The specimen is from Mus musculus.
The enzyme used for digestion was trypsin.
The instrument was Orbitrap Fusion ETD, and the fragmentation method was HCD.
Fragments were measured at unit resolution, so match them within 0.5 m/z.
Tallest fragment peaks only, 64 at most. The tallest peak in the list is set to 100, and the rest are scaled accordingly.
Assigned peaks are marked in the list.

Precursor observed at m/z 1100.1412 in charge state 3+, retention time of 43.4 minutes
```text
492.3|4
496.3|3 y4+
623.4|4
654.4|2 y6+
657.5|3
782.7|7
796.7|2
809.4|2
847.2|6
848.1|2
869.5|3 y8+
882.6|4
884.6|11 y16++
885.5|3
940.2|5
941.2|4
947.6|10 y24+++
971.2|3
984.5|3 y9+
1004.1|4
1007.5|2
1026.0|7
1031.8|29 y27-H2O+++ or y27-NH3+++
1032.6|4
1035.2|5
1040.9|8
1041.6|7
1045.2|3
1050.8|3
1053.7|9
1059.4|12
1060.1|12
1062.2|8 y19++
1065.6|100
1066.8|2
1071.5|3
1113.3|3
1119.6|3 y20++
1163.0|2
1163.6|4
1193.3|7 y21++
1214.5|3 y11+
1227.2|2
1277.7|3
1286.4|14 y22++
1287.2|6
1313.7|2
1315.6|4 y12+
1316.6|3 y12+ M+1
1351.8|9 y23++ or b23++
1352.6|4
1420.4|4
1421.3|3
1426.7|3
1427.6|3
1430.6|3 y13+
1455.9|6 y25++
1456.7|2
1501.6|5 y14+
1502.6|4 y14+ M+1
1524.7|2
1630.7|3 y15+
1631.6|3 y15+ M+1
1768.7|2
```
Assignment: [Carbamidomethyl]-MTVAHMWFDNQIHEADTTEDQSGTSFDK - 0.55; or M[Carbamidomethyl]TVAHMWFDNQIHEADTTEDQSGTSFDK - 0.10
Precursor neutral mass: 3297.402 Da